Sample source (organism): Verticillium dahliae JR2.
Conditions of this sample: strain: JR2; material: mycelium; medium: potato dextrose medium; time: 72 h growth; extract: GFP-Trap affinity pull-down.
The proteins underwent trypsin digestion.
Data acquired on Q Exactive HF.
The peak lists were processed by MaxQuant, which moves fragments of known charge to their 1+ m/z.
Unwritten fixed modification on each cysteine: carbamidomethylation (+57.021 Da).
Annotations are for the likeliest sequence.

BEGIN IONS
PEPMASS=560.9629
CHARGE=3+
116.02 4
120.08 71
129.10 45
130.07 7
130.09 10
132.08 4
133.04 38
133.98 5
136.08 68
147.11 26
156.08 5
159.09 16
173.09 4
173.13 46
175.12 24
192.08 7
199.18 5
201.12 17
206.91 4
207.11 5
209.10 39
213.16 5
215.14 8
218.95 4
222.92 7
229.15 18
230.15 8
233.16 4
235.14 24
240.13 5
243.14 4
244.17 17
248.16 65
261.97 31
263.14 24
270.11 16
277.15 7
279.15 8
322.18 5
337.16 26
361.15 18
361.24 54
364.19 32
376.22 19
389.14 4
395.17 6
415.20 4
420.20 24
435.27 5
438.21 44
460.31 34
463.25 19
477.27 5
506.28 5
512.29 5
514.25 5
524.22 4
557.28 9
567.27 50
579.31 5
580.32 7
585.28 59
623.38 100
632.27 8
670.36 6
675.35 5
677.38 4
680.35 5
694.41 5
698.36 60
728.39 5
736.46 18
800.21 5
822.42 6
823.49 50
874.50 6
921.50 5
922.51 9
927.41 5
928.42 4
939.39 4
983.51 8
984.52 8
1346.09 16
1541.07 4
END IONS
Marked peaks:
* 120.08 = imm. F
* 129.10 = y1-18
* 130.09 = y1-17
* 133.04 = imm. C(cam)
* 136.08 = imm. Y
* 147.11 = y1
* 173.13 = internal SI-28
* 201.12 = internal SI
* 209.10 = b2
* 215.14 = internal LT
* 230.15 = y2-18
* 235.14 = internal YV-28
* 248.16 = y2
* 263.14 = internal YV
* 277.15 = internal IY
* 337.16 = b3
* 361.15 = internal LCS
* 361.24 = y3
* 364.19 = internal SIY
* 376.22 = internal IYV
* 420.20 = b4-18
* 438.21 = b4
* 460.31 = y4
* 463.25 = internal SIYV
* 477.27 = internal YVLT
* 557.28 = a5
* 567.27 = b5-18
* 585.28 = b5
* 623.38 = y5
* 680.35 = b6-18
* 698.36 = b6
* 736.46 = y6
* 823.49 = y7
* 927.41 = b8-18
* 983.51 = y8
* 984.52 = y8 iso1
Interpretation: AHQTFLCSIYVLTK, 99%
Elemental formula: C77H121N19O21S
Theoretical neutral mass: 1679.8705 Da
Error: -2.2 ppm
Protein's organism: Verticillium dahliae